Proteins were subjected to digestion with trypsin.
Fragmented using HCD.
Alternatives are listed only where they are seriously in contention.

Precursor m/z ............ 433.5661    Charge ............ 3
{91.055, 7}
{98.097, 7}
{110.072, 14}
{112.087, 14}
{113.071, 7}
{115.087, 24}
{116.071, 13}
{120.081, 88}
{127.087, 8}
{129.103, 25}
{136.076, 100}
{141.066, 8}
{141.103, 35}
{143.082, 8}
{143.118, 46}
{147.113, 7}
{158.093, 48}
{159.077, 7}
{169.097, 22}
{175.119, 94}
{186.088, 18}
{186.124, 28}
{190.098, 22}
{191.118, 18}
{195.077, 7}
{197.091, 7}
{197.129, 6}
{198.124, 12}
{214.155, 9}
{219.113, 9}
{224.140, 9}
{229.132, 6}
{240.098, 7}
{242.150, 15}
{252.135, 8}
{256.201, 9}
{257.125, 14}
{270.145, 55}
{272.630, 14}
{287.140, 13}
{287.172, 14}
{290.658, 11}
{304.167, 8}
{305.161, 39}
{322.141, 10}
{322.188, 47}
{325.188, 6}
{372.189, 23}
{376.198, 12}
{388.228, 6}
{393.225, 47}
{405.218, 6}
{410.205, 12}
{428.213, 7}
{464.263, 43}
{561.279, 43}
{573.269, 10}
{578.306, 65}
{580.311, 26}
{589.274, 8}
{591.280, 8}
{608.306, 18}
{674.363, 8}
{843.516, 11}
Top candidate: [+57.0215]-TKTGYINAAFR
Reliability: 0.60
Next best: TK[+57.0215]TGYINAAFR, 0.25; none of these, 0.15
Localization is not certain.
Precursor neutral mass: 1297.676 Da
What each peak is (first sequence):
y1+	175.12
y2+	322.19
y3+	393.23
y4+	464.26
y5+	578.31
b1+	159.08
b2+	287.17
b5+	608.31
y1-NH3+	158.09
y2-NH3+	305.16
y3-NH3+	376.20
y5-NH3+	561.28
y6-NH3+	674.36
b2-NH3+	270.15
b4-NH3+	428.21
b5-NH3+	591.28
a5+	580.31
int(AA-CO)	115.09
int(AA)	143.08
int(NA)	186.09
int(AF-CO)	191.12
int(AF)	219.11
int(NAA)	257.13
int(TGY)	322.14
immonium R-NH3	112.09
immonium F	120.08
immonium Y	136.08